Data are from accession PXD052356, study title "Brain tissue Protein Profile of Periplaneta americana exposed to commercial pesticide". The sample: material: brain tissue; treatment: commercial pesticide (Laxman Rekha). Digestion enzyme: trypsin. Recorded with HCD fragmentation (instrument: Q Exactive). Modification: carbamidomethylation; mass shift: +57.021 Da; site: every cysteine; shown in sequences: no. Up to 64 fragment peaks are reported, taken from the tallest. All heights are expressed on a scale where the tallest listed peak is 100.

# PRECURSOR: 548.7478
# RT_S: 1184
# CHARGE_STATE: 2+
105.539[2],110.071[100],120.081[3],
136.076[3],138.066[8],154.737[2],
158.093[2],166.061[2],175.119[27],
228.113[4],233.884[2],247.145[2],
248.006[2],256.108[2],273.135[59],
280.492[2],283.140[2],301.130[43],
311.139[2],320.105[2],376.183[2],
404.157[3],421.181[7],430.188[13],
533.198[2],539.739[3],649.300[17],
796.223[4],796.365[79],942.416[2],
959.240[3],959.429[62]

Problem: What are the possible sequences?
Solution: HYFVEMDR (confident, 99%)

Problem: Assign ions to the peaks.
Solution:
m/z 110.071: immonium H
m/z 120.081: immonium F
m/z 136.076: immonium Y
m/z 158.093: y(1)-NH3
m/z 175.119: y(1)
m/z 247.145: internal FV
m/z 273.135: a(2)
m/z 301.130: b(2)
m/z 311.139: internal YF
m/z 404.157: y(3)-NH3
m/z 430.188: b(3)-H2O
m/z 533.198: y(4)-NH3
m/z 539.739: precursor-H2O^2+
m/z 649.300: y(5)
m/z 796.365: y(6)
m/z 959.429: y(7)

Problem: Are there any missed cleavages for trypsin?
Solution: The peptide contains none.